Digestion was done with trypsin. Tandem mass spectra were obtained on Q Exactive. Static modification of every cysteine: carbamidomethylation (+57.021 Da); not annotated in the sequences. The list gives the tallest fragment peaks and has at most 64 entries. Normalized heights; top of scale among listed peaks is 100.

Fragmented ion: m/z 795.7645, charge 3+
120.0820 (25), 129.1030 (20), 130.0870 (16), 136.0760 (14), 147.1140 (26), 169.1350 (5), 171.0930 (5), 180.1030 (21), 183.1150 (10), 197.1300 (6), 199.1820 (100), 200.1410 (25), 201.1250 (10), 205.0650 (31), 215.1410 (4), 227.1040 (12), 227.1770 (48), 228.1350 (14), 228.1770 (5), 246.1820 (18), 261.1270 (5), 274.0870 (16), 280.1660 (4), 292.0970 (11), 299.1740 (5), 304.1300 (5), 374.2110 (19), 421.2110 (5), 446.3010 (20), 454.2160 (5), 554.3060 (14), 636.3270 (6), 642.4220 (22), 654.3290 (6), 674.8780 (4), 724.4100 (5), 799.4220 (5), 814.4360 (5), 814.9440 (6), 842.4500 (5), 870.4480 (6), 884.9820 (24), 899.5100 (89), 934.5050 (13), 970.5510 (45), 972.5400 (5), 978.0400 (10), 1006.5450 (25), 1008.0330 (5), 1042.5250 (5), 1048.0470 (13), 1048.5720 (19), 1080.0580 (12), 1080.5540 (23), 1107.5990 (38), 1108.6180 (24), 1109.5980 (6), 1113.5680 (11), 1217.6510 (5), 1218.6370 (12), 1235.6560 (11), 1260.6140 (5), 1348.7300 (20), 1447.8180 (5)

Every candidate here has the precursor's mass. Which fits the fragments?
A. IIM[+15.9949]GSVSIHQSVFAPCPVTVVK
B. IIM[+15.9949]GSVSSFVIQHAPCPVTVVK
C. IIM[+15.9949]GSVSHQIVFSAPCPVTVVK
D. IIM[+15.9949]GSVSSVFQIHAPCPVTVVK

Option B, IIM[+15.9949]GSVSSFVIQHAPCPVTVVK. Number of matched b and y ions: 13 for A, 20 for B, 14 for C and 17 for D.

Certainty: 99%
Explained peaks: 199.18 = a2, 899.51 = y8, 227.18 = b2, 970.55 = y9, 1107.60 = y10, 205.07 = internal M[+15.9949]G, 147.11 = y1, 120.08 = imm F, 1006.55 = y19++, 884.98 = y16++, 1080.55 = y20++ isotope, 642.42 = y6, 1348.73 = y12, 446.30 = y4, 129.10 = y1-H2O, 374.21 = b3, 246.18 = y2, 274.09 = internal M[+15.9949]GS-H2O, 130.09 = y1-NH3, 554.31 = y10++, 934.51 = y17++, 1080.06 = y20++, 1218.64 = y11-NH3, 1235.66 = y11, 292.10 = internal M[+15.9949]GS, 978.04 = y18++, 183.12 = internal VT-H2O, 201.13 = internal VT, 654.33 = internal PCPVTV, 197.13 = internal PV, 261.13 = internal IM[+15.9949], 454.22 = internal PCPV, 1447.82 = y13, 1217.65 = y11-H2O, 724.41 = y13++, 421.21 = internal VSSF, 169.14 = internal PV-CO, 215.14 = y4-NH3++, 674.88 = y12++